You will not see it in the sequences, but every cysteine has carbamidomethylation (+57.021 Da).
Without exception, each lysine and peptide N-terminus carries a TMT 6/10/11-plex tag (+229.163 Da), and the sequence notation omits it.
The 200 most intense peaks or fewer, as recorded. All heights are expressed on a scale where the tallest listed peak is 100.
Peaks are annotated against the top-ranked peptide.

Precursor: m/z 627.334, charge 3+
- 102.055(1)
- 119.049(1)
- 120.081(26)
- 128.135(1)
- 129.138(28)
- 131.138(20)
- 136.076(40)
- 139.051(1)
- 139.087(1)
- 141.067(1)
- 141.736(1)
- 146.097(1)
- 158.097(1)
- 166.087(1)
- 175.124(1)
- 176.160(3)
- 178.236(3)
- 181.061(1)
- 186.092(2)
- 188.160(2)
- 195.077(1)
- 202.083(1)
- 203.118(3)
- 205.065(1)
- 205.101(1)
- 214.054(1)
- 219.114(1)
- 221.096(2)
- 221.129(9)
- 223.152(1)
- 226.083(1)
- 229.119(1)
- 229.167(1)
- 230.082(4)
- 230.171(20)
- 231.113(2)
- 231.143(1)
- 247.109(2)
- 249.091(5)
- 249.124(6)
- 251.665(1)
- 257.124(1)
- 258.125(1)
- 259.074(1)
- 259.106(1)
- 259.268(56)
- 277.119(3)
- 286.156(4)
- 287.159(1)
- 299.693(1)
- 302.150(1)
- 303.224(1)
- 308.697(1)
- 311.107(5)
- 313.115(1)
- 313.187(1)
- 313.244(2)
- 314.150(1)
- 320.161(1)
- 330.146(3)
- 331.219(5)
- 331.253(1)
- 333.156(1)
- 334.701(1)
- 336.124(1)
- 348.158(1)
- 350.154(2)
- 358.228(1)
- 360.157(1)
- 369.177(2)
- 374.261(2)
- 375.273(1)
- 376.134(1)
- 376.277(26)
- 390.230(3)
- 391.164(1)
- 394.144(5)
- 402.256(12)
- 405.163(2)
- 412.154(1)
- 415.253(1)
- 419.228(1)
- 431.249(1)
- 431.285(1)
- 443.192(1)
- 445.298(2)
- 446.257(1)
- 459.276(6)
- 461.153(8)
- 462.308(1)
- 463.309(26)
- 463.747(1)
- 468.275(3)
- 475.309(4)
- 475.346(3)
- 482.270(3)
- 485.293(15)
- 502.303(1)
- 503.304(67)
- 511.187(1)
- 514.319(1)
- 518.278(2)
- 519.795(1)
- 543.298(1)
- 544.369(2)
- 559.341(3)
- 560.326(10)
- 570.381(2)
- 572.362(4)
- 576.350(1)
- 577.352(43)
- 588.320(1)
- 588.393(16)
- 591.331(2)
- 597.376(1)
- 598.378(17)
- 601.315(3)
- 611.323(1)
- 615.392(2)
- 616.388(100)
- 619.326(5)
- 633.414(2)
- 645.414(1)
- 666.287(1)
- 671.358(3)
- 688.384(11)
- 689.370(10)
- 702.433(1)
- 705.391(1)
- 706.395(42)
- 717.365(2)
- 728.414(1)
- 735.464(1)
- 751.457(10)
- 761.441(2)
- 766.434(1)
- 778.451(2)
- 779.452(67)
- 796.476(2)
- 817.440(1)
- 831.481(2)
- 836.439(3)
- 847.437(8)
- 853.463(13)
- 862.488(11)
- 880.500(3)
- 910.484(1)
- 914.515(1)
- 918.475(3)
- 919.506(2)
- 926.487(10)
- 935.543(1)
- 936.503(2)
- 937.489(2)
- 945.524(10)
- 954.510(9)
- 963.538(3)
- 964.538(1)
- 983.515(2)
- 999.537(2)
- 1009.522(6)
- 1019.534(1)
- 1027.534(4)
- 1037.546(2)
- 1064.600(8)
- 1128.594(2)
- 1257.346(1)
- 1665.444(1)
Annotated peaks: 102.055 immonium E, 120.081 immonium F, 128.135 tag reporter, 129.138 tag reporter, 131.138 tag reporter, 136.076 immonium Y, 202.083 int(NS), 221.096 int(M(ox)T-CO), 221.129 int(TF-CO), 223.152 y(2)-H2O++, 230.171 tag ion, 231.113 int(TF-H2O), 249.091 int(M(ox)T), 249.124 int(TF), 259.106 int(FE-H2O), 277.119 int(FE), 303.224 a(1), 311.107 int(YM(ox)), 331.219 b(1), 374.261 a(2), 376.277 y(1), 391.164 int(FEN), 394.144 int(YM(ox)T-H2O), 402.256 b(2), 412.154 int(YM(ox)T), 445.298 y(2)-H2O, 463.309 y(2), 475.309 a(3), 485.293 b(3)-H2O, 503.304 b(3), 559.341 y(3)-H2O, 560.326 y(3)-NH3, 577.352 y(3), 588.393 a(4), 598.378 b(4)-H2O, 616.388 b(4), 688.384 y(4)-H2O, 689.370 y(4)-NH3, 706.395 y(4), 751.457 a(5), 761.441 b(5)-H2O, 779.452 b(5), 836.439 y(5)-NH3, 853.463 y(5), 862.488 b(6)-CH4SO, 926.487 b(6), 936.503 y(6)-H2O, 937.489 y(6)-NH3, 954.510 y(6), 963.538 b(7)-CH4SO, 964.538 b(7)-CH4SO isotope, 999.537 a(7), 1009.522 b(7)-H2O, 1027.534 b(7), 1037.546 y(7)-CH4SO
Call: TATIYM(ox)TFENSK
Reliability: high
Formula: C78[13C]8H136N16[15N]2O26S | Monoisotopic mass: 1878.9803 Da | Protein match: Spore coat protein GerQ (gerQ, P39620) | Protein positions: 110-121 | Neutral mass: 1878.980 Da | Order not fixed by the main ion series: none

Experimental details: Source species: Bacillus subtilis PY79. Digestion was done with trypsin. Measurements were performed with Orbitrap Fusion as the instrument.